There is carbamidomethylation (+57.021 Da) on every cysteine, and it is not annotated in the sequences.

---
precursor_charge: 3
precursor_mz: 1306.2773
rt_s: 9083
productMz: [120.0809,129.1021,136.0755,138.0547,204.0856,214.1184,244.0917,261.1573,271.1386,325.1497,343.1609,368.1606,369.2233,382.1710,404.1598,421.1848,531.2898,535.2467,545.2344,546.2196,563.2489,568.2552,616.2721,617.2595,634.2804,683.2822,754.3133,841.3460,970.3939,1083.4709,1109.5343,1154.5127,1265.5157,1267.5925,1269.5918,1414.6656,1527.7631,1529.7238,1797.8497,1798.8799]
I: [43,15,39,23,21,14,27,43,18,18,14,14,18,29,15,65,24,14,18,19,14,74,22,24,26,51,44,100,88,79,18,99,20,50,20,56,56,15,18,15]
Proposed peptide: ENVGYASTCNSVGQTAGYFLGNVLFLALESADFCNK
Probability: 0.90
Lower-ranked matches: none close
Modifications: only the fixed ones; Molecular formula: C172H258N44O57S2; Calculated mass: 3915.8084 Da; Precursor error: +0.4 ppm; Bond coverage: 17 of 35; Measured neutral mass: 3915.810 Da; Order not fixed by the main ion series: E1-N2, G4-Y5, S7-L20, G21-V23, N35-K36
Peak assignments: 261.1573 y2 | 421.1848 y3 | 568.2552 y4 | 683.2822 y5 | 754.3133 y6 | 841.3460 y7 | 970.3939 y8 | 1083.4709 y9 | 1154.5127 y10 | 1267.5925 y11 | 1414.6656 y12 | 1527.7631 y13 | 1797.8497 y16 | 244.0917 b2 | 343.1609 b3 | 563.2489 b5 | 634.2804 b6 | 129.1021 y1-H2O | 404.1598 y3-NH3 | 325.1497 b3-H2O | 382.1710 b4-H2O | 545.2344 b5-H2O | 546.2196 b5-NH3 | 616.2721 b6-H2O | 617.2595 b6-NH3 | 1265.5157 b12-NH3 | 535.2467 a5 | 214.1184 internal NV | 271.1386 internal NVG | 368.1606 internal GYF | 120.0809 immonium F | 136.0755 immonium Y

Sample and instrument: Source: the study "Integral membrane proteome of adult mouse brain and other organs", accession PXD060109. Sampled organism(s): Mus musculus. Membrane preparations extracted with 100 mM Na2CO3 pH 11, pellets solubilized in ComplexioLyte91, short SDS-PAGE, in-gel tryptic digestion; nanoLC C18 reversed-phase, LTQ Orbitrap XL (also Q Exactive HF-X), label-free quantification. Recorded for this sample: genotype: wild type; material: intestine; extract: integral membrane fraction (carbonate-extracted); time: adult. Digestion protease: trypsin.